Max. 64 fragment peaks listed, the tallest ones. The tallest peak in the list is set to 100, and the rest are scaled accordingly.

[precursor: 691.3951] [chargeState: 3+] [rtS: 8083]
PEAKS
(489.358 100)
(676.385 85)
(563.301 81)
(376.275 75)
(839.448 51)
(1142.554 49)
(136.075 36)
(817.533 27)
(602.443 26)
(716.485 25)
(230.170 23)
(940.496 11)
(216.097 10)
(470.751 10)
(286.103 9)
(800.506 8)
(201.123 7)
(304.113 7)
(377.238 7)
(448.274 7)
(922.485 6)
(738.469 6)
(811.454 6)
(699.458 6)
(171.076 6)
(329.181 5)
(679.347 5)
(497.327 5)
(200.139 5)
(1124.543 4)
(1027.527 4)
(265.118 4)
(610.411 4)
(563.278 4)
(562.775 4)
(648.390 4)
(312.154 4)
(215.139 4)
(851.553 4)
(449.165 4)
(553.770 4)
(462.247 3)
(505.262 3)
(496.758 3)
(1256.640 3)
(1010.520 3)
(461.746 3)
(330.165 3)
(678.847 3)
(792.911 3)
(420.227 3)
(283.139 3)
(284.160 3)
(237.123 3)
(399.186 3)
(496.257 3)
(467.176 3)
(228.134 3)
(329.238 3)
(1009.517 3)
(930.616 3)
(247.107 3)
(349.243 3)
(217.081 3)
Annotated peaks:
y1 +K[TMT6plex]: 376.275
y2 +L: 489.358
y3 +L: 602.443
y4 +N: 716.485
y5 +T: 817.533
y6 +I: 930.616
b1 +[TMT6plex]-F: 377.238
b2 +A: 448.274
b3 +D: 563.301
b4 +I: 676.385
b5 +Y: 839.448
b6 +T: 940.496
b7 +S: 1027.527
b8 +D: 1142.554
y4-NH3: 699.458
y5-NH3: 800.506
b6-H2O: 922.485
b7-H2O: 1009.517
b8-H2O: 1124.543
a1: 349.243
a4: 648.390
a5: 811.454
internal-NL-CO: 200.139
internal-IT: 215.139
internal-TN: 216.097
internal-NL: 228.134
internal-YT-CO: 237.123
internal-YT-H2O: 247.107
internal-YT: 265.118
internal-TSD-H2O: 286.103
internal-TSD: 304.113
internal-DIT-H2O: 312.154
internal-ITN: 329.181
internal-DIT: 330.165
internal-YTSD: 467.176
imm Y: 136.075
whole tag: 230.170
b7-H2O 13C: 1010.520
Top candidate: [TMT6plex]-FADIYTSDITNLLK[TMT6plex], probability 0.99
Monoisotopic mass: 2071.1607 Da
Mass error: +1.3 ppm
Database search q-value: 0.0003
Observed mass: 2071.163 Da
Order not fixed by the main ion series: none

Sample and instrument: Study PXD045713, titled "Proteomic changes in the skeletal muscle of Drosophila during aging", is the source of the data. organism=Drosophila melanogaster. Sample details: run type: fraction series; strain: w1118; material: thorax (skeletal muscle), male; mixed conditions: age 1 week and 8 weeks; fraction: 4. The peptides come from proteins digested with trypsin. Spectra were acquired by HCD fragmentation; the instrument was Orbitrap Fusion.